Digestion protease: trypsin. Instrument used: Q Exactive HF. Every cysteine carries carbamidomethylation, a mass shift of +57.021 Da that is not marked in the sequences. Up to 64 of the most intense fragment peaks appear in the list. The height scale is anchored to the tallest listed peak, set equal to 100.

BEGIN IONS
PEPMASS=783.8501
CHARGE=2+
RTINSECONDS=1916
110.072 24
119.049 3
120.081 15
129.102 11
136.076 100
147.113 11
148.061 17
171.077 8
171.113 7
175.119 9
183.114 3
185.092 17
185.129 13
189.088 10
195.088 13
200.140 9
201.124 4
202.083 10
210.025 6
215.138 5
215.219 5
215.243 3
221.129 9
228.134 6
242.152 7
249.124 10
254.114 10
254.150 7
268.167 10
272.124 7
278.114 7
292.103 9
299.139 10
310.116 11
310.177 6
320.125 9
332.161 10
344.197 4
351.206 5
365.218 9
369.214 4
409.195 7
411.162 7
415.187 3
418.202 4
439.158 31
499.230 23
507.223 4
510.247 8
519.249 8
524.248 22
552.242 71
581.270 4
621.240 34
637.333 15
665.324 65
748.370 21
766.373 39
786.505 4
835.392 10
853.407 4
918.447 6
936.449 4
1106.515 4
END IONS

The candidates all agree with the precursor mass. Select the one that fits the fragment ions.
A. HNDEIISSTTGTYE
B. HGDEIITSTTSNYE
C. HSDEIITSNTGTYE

It's B: HGDEIITSTTSNYE. Matched b and y ions: 2 for A, 8 for B and 2 for C.

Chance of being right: 99%
Fragment annotation:
ion	m/z
y1	148.061
b2	195.088
b3	310.116
b4	439.158
b5	552.242
b6	665.324
b7	766.373
b8	853.407
b3-H2O	292.103
b7-H2O	748.370
b8-H2O	835.392
b8-H2O 2+	418.202
b9-H2O	936.449
b10-H2O 2+	519.249
a4	411.162
a5	524.248
a6	637.333
internal TS-H2O	171.077
internal TS	189.088
internal SN	202.083
internal IT	215.138
internal NY	278.114
imm. H	110.072
imm. Y	136.076